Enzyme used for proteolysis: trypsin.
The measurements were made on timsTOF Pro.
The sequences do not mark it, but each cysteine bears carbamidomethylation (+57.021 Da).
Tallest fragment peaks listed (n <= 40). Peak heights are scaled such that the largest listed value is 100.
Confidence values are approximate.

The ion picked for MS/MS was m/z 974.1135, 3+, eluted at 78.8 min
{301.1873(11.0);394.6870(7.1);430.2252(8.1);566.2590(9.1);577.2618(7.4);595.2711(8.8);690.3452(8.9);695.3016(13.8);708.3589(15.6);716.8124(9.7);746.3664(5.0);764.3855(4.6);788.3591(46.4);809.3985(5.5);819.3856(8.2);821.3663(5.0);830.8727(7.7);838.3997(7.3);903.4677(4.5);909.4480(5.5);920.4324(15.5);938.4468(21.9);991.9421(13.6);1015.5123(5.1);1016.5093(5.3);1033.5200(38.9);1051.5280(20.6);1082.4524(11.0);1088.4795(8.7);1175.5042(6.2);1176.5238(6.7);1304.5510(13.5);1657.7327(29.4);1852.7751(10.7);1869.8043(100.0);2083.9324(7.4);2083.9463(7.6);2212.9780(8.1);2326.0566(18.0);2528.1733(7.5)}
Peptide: SSISGYLETIPDPQQESWNPCTEPGK (0.99)
Modified residues: only the fixed ones
Mass error: -1.6 ppm
Intensity explained: 85%
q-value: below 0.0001
Protein match: Biotinidase (A0A8C9ZWJ5)
Neutral mass: 2919.319 Da
Assigned peaks:
- 301.1873: y(3)
- 394.6870: y(7)^2+
- 430.2252: y(4)
- 566.2590: PDPQQ internal
- 577.2618: b(6)-18
- 595.2711: b(6)
- 690.3452: b(7)-18
- 695.3016: PDPQQE internal
- 708.3589: b(7)
- 716.8124: y(12)^2+
- 788.3591: y(7)
- 819.3856: b(8)-18
- 920.4324: b(9)-18
- 938.4468: b(9)
- 991.9421: y(17)^2+
- 1033.5200: b(10)-18
- 1051.5280: b(10)
- 1088.4795: y(9)
- 1175.5042: y(10)
- 1304.5510: y(11)
- 1657.7327: y(14)
- 1852.7751: y(16)-17
- 1869.8043: y(16)
- 2083.9324: y(18)
- 2212.9780: y(19)
- 2326.0566: y(20)
- 2528.1733: y(22)-18